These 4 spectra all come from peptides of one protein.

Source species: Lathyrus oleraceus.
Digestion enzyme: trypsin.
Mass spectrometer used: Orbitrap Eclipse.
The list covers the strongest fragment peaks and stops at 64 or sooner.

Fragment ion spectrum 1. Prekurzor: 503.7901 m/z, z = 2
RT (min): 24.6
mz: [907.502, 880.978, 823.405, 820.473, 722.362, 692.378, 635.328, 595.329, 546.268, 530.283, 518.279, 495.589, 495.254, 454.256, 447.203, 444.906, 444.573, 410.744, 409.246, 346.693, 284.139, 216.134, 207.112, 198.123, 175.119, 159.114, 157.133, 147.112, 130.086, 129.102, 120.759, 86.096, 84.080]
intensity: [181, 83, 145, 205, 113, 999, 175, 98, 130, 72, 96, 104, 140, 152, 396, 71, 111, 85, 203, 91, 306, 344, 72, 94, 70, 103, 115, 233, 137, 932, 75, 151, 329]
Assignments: 147.112 [y(1) +K], 409.246 [y(3) +YV], 595.329 [y(4) +W], 692.378 [y(5) +P], 346.693 [y(5)++], 820.473 [y(6) +K], 410.744 [y(6)++], 907.502 [y(7) +S], 454.256 [y(7)++], 129.102 [y(1)-H2O], 130.086 [y(1)-NH3], 159.114 [a(2)], 447.203 [internal PWY], 546.268 [internal PWYV], 84.080 [imm(K-NH3)]
Ranked matches: {"VSKPWYVK": 0.99}

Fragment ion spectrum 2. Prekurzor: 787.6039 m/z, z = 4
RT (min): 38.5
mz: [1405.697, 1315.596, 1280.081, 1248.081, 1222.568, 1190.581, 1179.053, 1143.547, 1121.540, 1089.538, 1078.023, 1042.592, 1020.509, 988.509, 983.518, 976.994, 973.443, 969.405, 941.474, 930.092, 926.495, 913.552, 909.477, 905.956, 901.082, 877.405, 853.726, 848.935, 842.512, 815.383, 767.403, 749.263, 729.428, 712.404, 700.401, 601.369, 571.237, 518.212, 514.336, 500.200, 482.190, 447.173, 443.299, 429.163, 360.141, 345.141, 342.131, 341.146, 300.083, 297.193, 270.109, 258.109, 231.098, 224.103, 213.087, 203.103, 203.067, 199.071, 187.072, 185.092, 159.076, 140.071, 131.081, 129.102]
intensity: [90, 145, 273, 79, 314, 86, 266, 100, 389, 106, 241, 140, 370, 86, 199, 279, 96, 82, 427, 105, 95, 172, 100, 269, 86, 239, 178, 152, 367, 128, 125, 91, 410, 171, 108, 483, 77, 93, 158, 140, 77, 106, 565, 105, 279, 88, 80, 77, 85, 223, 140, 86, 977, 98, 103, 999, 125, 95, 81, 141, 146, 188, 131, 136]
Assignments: 443.299 [y(4)], 514.336 [y(5) +A], 601.369 [y(6) +S], 729.428 [y(7) +Q], 842.512 [y(8) +L], 913.552 [y(9) +A], 1042.592 [y(10) +E], 1405.697 [y(13) +DTM[Oxidation]], 767.403 [y(14)++ +K], 848.935 [y(15)++ +Y], 905.956 [y(16)++ +N], 941.474 [y(17)++ +A], 976.994 [y(18)++ +A], 1020.509 [y(19)++ +S], 1078.023 [y(20)++ +D], 1121.540 [y(21)++ +S], 1179.053 [y(22)++ +D], 1222.568 [y(23)++ +S], 815.383 [y(23)+++], 1280.081 [y(24)++ +D], 853.726 [y(24)+++], 1315.596 [y(25)++ +A], 877.405 [y(25)+++], 901.082 [y(26)+++ +A], 930.092 [y(27)+++ +S], 231.098 [b(2) +TE], 360.141 [b(3) +E], 447.173 [b(4) +S], 518.212 [b(5) +A], 129.102 [y(1)-H2O], 712.404 [y(7)-NH3], 909.477 [y(17)-CH4SO++], 988.509 [y(19)-CH4SO++], 1089.538 [y(21)-CH4SO++], 1248.081 [y(24)-CH4SO++], 213.087 [b(2)-H2O], 342.131 [b(3)-H2O], 429.163 [b(4)-H2O], 500.200 [b(5)-H2O], 571.237 [b(6)-H2O], 203.103 [a(2)], 131.081 [internal SA-CO], 159.076 [internal SA], 187.072 [internal AD], 203.067 [internal DS], 258.109 [internal AAD], 297.193 [internal PAK], 345.141 [internal SAAD]
Ranked matches: {"TEESAADSDSDSAANYKDTM[Oxidation]EALQSAPAKK": 0.99}
Looks chimeric with: TDNTC[Carbamidomethyl]GPEPSIVER, charge 2, m/z 787.86; its peaks: 700.401 [y(6)], 926.495 [y(8)], 983.518 [y(9)], 1143.547 [y(10)]

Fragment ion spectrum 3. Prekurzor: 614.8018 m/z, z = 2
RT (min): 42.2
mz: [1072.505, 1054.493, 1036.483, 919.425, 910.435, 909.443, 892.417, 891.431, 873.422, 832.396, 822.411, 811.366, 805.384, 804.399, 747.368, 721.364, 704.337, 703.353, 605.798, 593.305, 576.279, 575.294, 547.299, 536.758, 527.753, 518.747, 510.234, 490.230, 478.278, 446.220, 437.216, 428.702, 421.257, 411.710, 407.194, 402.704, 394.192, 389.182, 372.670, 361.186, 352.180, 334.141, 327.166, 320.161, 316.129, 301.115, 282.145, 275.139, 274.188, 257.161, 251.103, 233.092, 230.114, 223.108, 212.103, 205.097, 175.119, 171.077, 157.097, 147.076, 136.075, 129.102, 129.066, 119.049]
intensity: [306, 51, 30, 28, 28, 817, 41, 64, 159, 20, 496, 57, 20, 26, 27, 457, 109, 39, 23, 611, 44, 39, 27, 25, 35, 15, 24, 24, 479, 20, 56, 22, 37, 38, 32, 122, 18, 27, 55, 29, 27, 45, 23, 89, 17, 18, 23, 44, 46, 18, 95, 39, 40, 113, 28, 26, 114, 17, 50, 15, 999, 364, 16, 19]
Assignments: 175.119 [y(1) +R], 274.188 [y(2) +V], 421.257 [y(3) +F], 478.278 [y(4) +G], 593.305 [y(5) +D], 721.364 [y(6) +Q], 361.186 [y(6)++], 822.411 [y(7) +T], 411.710 [y(7)++], 909.443 [y(8) +S], 1072.505 [y(9) +Y], 536.758 [y(9)++], 157.097 [b(2) +GV], 320.161 [b(3) +Y], 407.194 [b(4) +S], 1054.493 [b(10)], 257.161 [y(2)-NH3], 575.294 [y(5)-H2O], 576.279 [y(5)-NH3], 703.353 [y(6)-H2O], 704.337 [y(6)-NH3], 352.180 [y(6)-H2O++], 804.399 [y(7)-H2O], 805.384 [y(7)-NH3], 402.704 [y(7)-H2O++], 891.431 [y(8)-H2O], 892.417 [y(8)-NH3], 446.220 [y(8)-H2O++], 527.753 [y(9)-H2O++], 389.182 [b(4)-H2O], 490.230 [b(5)-H2O], 1036.483 [b(10)-H2O], 129.102 [a(2)], 605.798 [prec-H2O++], 205.097 [internal GF], 212.103 [internal TQ-H2O], 223.108 [internal YS-CO], 230.114 [internal TQ], 233.092 [internal YS-H2O], 251.103 [internal YS], 301.115 [internal QDG], 136.075 [imm(Y)]
Ranked matches: {"GVYSTQDGFVR": 0.99}

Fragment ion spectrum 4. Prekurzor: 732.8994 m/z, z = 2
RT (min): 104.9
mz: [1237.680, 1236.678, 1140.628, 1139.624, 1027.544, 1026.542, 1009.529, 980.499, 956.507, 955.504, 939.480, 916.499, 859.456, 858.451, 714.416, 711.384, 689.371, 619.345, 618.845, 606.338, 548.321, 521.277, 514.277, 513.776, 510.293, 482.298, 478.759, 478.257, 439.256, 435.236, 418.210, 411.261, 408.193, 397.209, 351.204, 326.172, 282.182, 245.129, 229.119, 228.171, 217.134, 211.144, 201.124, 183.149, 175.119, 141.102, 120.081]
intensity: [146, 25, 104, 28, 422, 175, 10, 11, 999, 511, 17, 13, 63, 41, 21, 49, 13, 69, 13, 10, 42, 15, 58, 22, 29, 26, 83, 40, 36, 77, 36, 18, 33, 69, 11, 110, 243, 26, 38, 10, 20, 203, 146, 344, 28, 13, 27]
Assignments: 175.119 [y(1) +R], 435.236 [y(3) +PY], 548.321 [y(4) +L], 711.384 [y(5) +Y], 858.451 [y(6) +F], 955.504 [y(7) +P], 478.257 [y(7)++], 1026.542 [y(8) +A], 513.776 [y(8)++], 1139.624 [y(9) +I], 1236.678 [y(10) +P], 618.845 [y(10)++], 229.119 [b(2) +DL], 326.172 [b(3) +P], 439.256 [b(4) +I], 510.293 [b(5) +A], 418.210 [y(3)-NH3], 201.124 [a(2)], 411.261 [a(4)], 482.298 [a(5)], 282.182 [internal PIA], 408.193 [internal PFY], 521.277 [internal PFYL], 689.371 [internal PIAPFY], 120.081 [imm(F)]
Ranked matches: {"DLPIAPFYLPYR": 0.99}

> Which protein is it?
Protein TIC 100 (KIW84_057159, A0A9D4X3G5, Pisum sativum).

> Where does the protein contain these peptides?
TEESAADSDSDSAANYKDTMEALQSAPAKK (52-81), DLPIAPFYLPYR (149-160), GVYSTQDGFVR (217-227), VSKPWYVK (560-567).

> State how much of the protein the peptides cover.
Coverage: 61 of 829 residues, 7%.